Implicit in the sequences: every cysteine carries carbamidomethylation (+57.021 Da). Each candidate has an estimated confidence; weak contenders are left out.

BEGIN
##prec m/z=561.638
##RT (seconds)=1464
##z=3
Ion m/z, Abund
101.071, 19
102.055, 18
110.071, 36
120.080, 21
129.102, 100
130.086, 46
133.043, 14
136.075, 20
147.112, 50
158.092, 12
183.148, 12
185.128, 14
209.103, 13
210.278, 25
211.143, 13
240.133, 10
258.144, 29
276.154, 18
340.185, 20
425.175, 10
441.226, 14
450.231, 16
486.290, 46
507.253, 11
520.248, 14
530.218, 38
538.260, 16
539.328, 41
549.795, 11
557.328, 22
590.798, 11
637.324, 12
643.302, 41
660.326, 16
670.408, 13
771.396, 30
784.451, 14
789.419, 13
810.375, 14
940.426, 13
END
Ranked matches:
#1 ERDELKQNIAPLEK [0.99]
Modified residues: none
Share of listed intensity explained: 66%
Backbone bonds with an ion: 9 of 13
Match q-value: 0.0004
Precursor neutral mass: 1681.892 Da
Peak assignments: immonium Q 101.071 | a1 102.055 | y1-H2O 129.102 | y1-NH3 130.086 | y1 147.112 | int(PL-CO) 183.148 | int(IA) 185.128 | int(PL) 211.143 | y2-H2O 258.144 | y2 276.154 | int(PLE) 340.185 | b7-H2O^2 441.226 | b7^2 450.231 | y4 486.290 | b8^2 507.253 | b4 530.218 | y5 557.328 | b10-NH3^2 590.798 | b5 643.302 | y6 670.408 | b6 771.396 | y7 784.451

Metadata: Biological source: Actinia fragacea. The proteins had been digested by trypsin. Note that the instrument was Q Exactive HF.